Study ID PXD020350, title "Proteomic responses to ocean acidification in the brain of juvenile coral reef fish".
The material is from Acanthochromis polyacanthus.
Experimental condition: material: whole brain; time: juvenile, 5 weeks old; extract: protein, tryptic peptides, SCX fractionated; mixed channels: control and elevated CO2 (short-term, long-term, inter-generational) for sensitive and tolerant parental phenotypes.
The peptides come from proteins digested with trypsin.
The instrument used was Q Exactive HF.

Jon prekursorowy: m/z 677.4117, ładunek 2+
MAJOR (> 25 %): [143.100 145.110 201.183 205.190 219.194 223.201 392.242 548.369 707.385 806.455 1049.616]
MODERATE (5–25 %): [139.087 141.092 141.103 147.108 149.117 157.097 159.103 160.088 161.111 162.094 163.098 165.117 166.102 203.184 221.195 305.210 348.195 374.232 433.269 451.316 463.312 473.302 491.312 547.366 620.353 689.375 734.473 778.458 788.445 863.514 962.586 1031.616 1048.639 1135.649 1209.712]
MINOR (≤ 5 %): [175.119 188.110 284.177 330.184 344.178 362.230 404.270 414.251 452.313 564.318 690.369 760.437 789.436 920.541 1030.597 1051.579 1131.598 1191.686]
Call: [iTRAQ8plex]-SVESVPK[iTRAQ8plex] (0.99)
PTMs: an iTRAQ 8-plex tag on the N-terminus and an iTRAQ 8-plex tag on K7; Backbone bonds with an ion: 6 of 6; Residues whose order the peaks leave open: none
Matched peaks: 451.316 [y1 +K[iTRAQ8plex]], 548.369 [y2 +P], 734.473 [y4 +SV], 863.514 [y5 +E], 962.586 [y6 +V], 392.242 [b1 +[iTRAQ8plex]-S], 491.312 [b2 +V], 620.353 [b3 +E], 707.385 [b4 +S], 806.455 [b5 +V], 473.302 [b2-H2O], 689.375 [b4-H2O], 788.445 [b5-H2O], 463.312 [a2], 778.458 [a5], 305.210 [cleaved tag]